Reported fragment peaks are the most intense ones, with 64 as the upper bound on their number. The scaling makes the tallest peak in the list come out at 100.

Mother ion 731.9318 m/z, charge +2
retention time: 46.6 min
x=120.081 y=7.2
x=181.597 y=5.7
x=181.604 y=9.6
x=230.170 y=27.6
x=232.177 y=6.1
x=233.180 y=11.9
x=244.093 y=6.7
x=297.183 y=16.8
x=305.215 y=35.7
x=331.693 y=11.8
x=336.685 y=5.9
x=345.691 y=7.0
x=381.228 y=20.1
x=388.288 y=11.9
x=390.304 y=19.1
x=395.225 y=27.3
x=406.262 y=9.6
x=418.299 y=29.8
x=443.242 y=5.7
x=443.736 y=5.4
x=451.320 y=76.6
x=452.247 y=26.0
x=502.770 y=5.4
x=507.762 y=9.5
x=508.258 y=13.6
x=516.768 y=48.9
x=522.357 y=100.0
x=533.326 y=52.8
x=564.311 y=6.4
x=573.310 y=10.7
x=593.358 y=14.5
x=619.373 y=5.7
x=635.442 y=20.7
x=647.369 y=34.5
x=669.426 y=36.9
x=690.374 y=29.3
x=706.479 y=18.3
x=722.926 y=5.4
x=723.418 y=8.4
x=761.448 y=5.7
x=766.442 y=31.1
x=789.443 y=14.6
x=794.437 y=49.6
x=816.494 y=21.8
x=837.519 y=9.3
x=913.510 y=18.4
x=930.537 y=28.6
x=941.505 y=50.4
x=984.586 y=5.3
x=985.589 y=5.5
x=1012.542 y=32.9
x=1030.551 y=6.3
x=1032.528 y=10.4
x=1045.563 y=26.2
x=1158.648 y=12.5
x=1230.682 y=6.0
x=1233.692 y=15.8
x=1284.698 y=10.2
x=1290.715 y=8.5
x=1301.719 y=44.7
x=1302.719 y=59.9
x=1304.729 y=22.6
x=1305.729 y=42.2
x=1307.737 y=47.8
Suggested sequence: [+304.2071]-LDNFFAK[+304.2071]
Assignment confidence: 0.99
Modified residues: a TMTpro tag on the N-terminus and a TMTpro tag on K7
Backbone bonds with an ion: 6 of 6
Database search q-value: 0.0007
Source protein: Protein CDV3 (Cdv3, Q4VAA2)
Position in protein: 9-15
Assignments: 120.08: imm(F) | 305.22: tag ion | 390.30: a1 | 418.30: b1 | 451.32: y1 | 522.36: y2 | 533.33: b2 | 619.37: a3 | 647.37: b3 | 669.43: y3 | 722.93: precursor-H2O²⁺ | 723.42: precursor-NH3²⁺ | 766.44: a4 | 794.44: b4 | 816.49: y4 | 913.51: y5-NH3 | 930.54: y5 | 941.51: b5 | 1012.54: b6 | 1045.56: y6

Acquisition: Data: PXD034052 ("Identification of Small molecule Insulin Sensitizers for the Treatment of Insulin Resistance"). Derived from Mus musculus. The sample: multiplex: pooled TMTpro-16plex channels of mixed experimental conditions. Peptides were generated by digestion with trypsin. The instrument in this experiment was Orbitrap Eclipse; ions were fragmented by HCD.